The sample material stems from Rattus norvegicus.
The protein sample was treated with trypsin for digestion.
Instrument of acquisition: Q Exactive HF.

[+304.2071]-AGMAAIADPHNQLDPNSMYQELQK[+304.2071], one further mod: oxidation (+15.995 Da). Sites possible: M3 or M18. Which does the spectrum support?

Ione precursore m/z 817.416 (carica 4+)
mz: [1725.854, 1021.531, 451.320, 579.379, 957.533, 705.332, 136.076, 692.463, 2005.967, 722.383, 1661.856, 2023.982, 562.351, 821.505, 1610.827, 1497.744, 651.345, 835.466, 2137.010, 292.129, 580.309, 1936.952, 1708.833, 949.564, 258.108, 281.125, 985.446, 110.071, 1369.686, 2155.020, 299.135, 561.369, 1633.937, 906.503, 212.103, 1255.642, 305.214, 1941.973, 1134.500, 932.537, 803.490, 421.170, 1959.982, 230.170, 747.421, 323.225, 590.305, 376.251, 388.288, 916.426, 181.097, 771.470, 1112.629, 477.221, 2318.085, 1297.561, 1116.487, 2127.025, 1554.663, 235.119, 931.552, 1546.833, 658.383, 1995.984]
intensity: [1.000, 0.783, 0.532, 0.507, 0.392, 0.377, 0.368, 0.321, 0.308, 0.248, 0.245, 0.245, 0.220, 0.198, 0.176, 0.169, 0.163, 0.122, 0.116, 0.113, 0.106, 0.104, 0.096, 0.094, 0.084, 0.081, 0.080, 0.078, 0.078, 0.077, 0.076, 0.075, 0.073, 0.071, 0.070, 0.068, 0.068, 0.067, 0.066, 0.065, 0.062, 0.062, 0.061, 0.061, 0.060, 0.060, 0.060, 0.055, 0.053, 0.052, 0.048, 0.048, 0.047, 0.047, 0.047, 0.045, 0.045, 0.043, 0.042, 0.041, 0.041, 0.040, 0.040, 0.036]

There is a fit between b5 at 722.383, b8 at 1021.531 and b14 at 1725.854 and M3, and none between b5 at 722.383, b8 at 1021.531 and b14 at 1725.854 and M18. M3 is the modified position, so the peptide reads [+304.2071]-AGM[+15.9949]AAIADPHNQLDPNSMYQELQK[+304.2071].

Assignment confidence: 0.85
Runners-up: [+304.2071]-SGMAAIADPHNQLDPNSMYQELQK[+304.2071], 0.15
Fragment annotation, taking the likeliest candidate:
immonium H: 110.071
immonium Y: 136.076
internal-PN: 212.103
internal-PH: 235.119
internal-QE: 258.108
internal-PNS-H2O: 281.125
internal-YQ: 292.129
internal-PNS: 299.135
whole tag: 305.214
b1: 376.251
internal-YQE: 421.170
y1: 451.320
internal-PHNQ: 477.221
y2-H2O: 561.369
y2-NH3: 562.351
y2: 579.379
b3: 580.309
internal-PHNQL: 590.305
b4: 651.345
b5-CH4SO: 658.383
y3: 692.463
internal-PHNQLD: 705.332
b5: 722.383
b6-CH4SO: 771.470
y4-H2O: 803.490
y4: 821.505
b6: 835.466
b7: 906.503
y5-H2O: 931.552
y5-NH3: 932.537
y5: 949.564
b8-CH4SO: 957.533
b8: 1021.531
y6: 1112.629
b10: 1255.642
b11: 1369.686
b12: 1497.744
b13-CH4SO: 1546.833
b13: 1610.827
b14-CH4SO: 1661.856
b14-NH3: 1708.833
b14: 1725.854
b16: 1936.952
b17-CH4SO: 1959.982
a17: 1995.984
b17-H2O: 2005.967
b17: 2023.982
a18: 2127.025
b18-H2O: 2137.010
b18: 2155.020
b19: 2318.085